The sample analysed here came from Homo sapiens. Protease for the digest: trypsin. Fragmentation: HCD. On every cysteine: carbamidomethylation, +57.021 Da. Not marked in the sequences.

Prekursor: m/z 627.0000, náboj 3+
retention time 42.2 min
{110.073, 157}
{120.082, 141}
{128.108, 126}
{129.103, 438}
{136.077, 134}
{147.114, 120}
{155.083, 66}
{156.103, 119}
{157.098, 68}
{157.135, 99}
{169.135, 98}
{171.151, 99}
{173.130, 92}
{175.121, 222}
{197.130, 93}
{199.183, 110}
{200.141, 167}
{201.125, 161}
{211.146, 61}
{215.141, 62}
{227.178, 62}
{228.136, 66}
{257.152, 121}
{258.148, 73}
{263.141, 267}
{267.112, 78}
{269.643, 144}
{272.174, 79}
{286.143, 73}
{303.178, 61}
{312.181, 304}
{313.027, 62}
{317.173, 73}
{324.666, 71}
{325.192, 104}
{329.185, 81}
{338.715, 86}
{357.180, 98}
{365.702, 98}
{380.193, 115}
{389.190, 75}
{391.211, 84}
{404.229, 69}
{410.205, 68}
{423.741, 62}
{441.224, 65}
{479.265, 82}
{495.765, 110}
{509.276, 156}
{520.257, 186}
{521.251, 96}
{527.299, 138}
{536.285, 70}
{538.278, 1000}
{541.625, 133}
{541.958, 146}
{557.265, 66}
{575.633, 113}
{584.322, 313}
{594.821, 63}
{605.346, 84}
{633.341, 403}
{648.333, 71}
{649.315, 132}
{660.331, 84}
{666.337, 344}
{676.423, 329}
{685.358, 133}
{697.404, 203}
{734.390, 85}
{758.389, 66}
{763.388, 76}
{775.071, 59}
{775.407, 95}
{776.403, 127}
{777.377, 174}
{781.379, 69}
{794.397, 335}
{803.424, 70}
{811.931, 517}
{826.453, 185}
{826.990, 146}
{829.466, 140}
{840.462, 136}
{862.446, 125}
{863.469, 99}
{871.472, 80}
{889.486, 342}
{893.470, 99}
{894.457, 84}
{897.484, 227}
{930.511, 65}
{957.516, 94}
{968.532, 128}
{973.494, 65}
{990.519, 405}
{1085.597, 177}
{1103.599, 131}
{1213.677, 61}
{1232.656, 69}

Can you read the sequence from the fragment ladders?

Given a precursor m/z of 627.0000 and a charge of 3+, the neutral mass equals 1877.978 Da.

y series (read from the C-terminus; start 19.018, water plus a proton):
y1 175.121: +156.103 = R
y2 312.181: +137.060 = H
y3 441.224: +129.043 = E
y4 538.278: +97.054 = P
y5 666.337: +128.059 = Q
y6 794.397: +128.060 = Q
y7 893.470: +99.073 = V
y8 990.519: +97.049 = P
y9 1103.599: +113.080 = L/I
y10 1232.656: +129.057 = E
Intact peptide (MH+) less the final y ion: 646.33 = an unread stretch

We read the b series from the N-terminus, starting from a proton (1.007):
b1 156.103: +155.096 = L/I with the terminal +42.01
b2 257.152: +101.049 = T
b 776.403: +519.251 = an unread stretch
b 889.486: +113.083 = L/I
b 1213.677: +324.191 = an unread stretch

Across the two ladders, b 257.152 to the complement of y 1232.656: 390.18 = an unread stretch

Reading, N- to C-terminus: [+42.0106]-LT[gap 390.18]ELPVQQPEHR (unresolved stretches are given as masses). Read L as L or I.

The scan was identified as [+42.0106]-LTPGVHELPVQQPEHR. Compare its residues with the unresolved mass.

- PGVH: calculated 390.202, observed 390.18
The peptide's calculated mass is 1877.975 Da.

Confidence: fairly confident
Peak assignments: y1 at 175.121 | y2 at 312.181 | y3 at 441.224 | y4 at 538.278 | y4++ at 269.643 | y5 at 666.337 | y6 at 794.397 | y7 at 893.470 | y8 at 990.519 | y8++ at 495.765 | y9 at 1103.599 | y10 at 1232.656 | y11++ at 685.358 | y14++ at 811.931 | y14+++ at 541.625 | b1 at 156.103 | b2 at 257.152 | b7 at 776.403 | b8 at 889.486 | b11 at 1213.677 | y4-NH3 at 521.251 | y5-H2O at 648.333 | y5-NH3 at 649.315 | y5-H2O++ at 324.666 | y6-NH3 at 777.377 | y6-NH3++ at 389.190 | y8-NH3 at 973.494 | y14-NH3++ at 803.424 | b7-H2O at 758.389 | b8-H2O at 871.472 | b9-H2O at 968.532 | b14-H2O++ at 775.407 | a1 at 128.108 | internal GV-CO at 129.103 | internal PG at 155.083 | internal GV at 157.098 | internal PV-CO at 169.135 | internal PV at 197.130 | internal VQ-CO at 200.141 | internal LP at 211.146 | internal VQ at 228.136 | internal HE at 267.112 | internal PVQ at 325.192 | internal HEL at 380.193 | internal PGVH at 391.211 | internal VHEL at 479.265 | internal PGVHE at 520.257 | internal PGVHEL at 633.341 | immonium H at 110.073 | y14+++ iso1 at 541.958